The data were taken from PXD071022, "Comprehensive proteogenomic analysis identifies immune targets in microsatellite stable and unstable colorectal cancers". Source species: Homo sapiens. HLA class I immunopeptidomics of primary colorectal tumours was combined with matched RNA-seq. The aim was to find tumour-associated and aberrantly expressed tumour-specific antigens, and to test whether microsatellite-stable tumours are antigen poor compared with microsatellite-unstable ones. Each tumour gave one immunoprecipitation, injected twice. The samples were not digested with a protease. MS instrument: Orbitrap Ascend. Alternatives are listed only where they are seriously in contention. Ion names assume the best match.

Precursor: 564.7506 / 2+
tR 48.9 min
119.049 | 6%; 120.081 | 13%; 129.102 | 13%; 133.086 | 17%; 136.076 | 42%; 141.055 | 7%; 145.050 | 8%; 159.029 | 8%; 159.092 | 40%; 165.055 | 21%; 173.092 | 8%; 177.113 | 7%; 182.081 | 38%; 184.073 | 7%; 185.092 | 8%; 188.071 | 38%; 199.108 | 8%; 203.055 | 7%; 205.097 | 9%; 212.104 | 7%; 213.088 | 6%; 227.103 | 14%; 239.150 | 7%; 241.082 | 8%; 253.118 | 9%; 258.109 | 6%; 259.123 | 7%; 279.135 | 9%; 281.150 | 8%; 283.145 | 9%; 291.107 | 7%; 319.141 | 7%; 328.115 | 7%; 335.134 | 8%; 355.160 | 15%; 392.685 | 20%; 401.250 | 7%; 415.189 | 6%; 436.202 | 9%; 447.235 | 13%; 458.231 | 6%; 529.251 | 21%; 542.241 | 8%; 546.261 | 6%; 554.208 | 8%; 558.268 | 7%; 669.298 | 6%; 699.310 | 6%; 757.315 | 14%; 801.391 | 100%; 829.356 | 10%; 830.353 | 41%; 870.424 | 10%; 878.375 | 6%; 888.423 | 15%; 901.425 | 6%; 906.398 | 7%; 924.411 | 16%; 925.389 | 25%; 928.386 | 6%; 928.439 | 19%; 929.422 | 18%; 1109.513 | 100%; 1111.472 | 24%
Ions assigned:
* 205.097 = y1 +W
* 319.141 = y2 +N
* 447.235 = y3 +K
* 801.391 = y6 +PEQ
* 888.423 = y7 +S
* 241.082 = b2 +(-17.03)-QE
* 328.115 = b3 +S
* 554.208 = b5 +PE
* 924.411 = b8 +QKN
* 558.268 = y4-NH3
* 392.685 = y6-NH3++
* 436.202 = y7-NH3++
* 906.398 = b8-H2O
* 213.088 = a2
* 355.160 = internal-PEQ
* 159.092 = imm W
Candidate: (-17.03)-QESPEQKNW, 99%
PTMs: cyclisation to pyroglutamate on the N-terminus; Error: -1.5 ppm; Bonds covered: 6 of 8; From protein: Band 4.1-like protein 2 (EPB41L2, O43491); Residues: 264-272